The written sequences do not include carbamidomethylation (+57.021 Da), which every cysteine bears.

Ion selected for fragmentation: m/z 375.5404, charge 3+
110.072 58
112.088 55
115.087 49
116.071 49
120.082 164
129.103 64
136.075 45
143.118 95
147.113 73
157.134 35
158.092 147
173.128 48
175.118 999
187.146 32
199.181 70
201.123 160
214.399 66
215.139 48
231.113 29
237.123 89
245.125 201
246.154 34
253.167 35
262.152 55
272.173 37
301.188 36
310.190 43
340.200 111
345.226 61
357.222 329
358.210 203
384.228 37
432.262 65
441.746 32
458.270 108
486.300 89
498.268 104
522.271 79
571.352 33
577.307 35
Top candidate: LEDLRPPER (0.98)
Formula: C48H81N15O16; Theoretical neutral mass: 1123.5986 Da; Mass error: +0.7 ppm; Share of listed intensity explained: 35%; Bonds covered: 4 of 8; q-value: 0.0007; Precursor neutral mass: 1123.599 Da
Assigned peaks:
R-17 immonium: 112.088
y1-17: 158.092
y1: 175.118
a2: 215.139
y6^2: 384.228
y7^2: 441.746
y4: 498.268

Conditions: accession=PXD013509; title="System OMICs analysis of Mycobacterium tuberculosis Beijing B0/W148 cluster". The sample analysed here came from Mycobacterium tuberculosis. Recorded for this sample: material: cells; medium: Middlebrook 7H9 with OADC; extract: whole-cell lysate, in-gel trypsin digest. Protease used: trypsin. Measured on Q Exactive.